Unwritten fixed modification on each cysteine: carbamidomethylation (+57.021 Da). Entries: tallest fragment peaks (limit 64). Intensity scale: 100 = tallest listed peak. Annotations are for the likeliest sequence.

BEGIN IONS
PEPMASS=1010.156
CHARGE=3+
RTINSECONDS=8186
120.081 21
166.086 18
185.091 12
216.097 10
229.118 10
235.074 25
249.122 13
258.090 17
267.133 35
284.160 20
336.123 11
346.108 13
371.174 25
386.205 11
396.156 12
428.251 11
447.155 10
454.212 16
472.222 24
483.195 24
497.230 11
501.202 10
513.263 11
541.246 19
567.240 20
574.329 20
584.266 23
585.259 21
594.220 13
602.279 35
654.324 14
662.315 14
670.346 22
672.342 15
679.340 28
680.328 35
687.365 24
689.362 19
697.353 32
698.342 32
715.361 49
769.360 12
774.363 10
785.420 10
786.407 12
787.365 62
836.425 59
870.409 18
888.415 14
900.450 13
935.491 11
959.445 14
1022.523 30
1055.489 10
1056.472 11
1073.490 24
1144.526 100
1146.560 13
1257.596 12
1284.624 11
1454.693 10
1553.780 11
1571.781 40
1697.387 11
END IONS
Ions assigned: imm(F) 120.081, y1 166.086, b2-H2O 185.091, y2-H2O 249.122, y2 267.133, b3-H2O 284.160, internal-SM[Oxidation]T 336.123, internal-IPC 371.174, y3-H2O 396.156, internal-LTNV 428.251, internal-PCLT 472.222, y4-H2O 483.195, y4 501.202, b6-H2O 584.266, b6 602.279, internal-PCLTSL 672.342, a7 687.365, b7-H2O 697.353, b7 715.361
Top candidate: TTVENGIPCLTSLDTANALTNVIESM[Oxidation]TF (low, 55%)

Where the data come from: The sample derives from Staphylococcus aureus. The peptides come from proteins digested with trypsin. MS instrument: Orbitrap Fusion Lumos.